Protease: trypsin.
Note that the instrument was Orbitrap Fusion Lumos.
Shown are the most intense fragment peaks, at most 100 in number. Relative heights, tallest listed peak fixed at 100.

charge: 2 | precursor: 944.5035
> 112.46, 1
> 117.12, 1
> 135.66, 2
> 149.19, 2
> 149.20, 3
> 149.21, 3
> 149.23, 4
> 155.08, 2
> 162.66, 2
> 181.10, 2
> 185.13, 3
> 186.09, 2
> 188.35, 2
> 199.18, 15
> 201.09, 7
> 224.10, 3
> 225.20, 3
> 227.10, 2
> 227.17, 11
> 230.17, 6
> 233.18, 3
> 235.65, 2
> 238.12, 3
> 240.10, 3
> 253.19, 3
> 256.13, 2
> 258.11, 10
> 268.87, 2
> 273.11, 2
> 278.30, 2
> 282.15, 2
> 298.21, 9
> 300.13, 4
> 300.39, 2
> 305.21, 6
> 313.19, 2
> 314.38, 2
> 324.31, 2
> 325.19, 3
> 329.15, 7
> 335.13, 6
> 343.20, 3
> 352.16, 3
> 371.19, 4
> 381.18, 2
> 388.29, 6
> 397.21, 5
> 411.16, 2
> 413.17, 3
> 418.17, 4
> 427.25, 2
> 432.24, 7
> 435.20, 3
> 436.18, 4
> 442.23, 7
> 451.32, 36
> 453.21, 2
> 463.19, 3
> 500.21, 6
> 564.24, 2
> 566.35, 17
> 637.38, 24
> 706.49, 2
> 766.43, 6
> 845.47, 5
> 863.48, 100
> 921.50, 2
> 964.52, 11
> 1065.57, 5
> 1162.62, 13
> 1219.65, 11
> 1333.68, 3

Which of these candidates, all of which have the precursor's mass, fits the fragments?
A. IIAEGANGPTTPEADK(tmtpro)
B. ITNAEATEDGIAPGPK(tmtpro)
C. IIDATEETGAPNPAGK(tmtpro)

Pick A, IIAEGANGPTTPEADK(tmtpro).

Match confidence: high
What each peak is: 155.08 GP internal, 185.13 IA internal, 186.09 AN internal, 199.18 a2, 201.09 AE internal, 227.10 PE internal, 227.17 b2, 238.12 GPT-H2O internal, 240.10 AEG-H2O internal, 256.13 GPT internal, 258.11 AEG internal, 298.21 b3, 300.13 GANG internal, 305.21 intact tag, 329.15 AEGA internal, 371.19 IAEG internal, 397.21 PTTP internal, 413.17 PEAD internal, 427.25 b4, 451.32 y1, 566.35 y2, 637.38 y3, 766.43 y4, 845.47 y5-H2O, 863.48 y5, 964.52 y6, 1065.57 y7, 1162.62 y8, 1219.65 y9, 1333.68 y10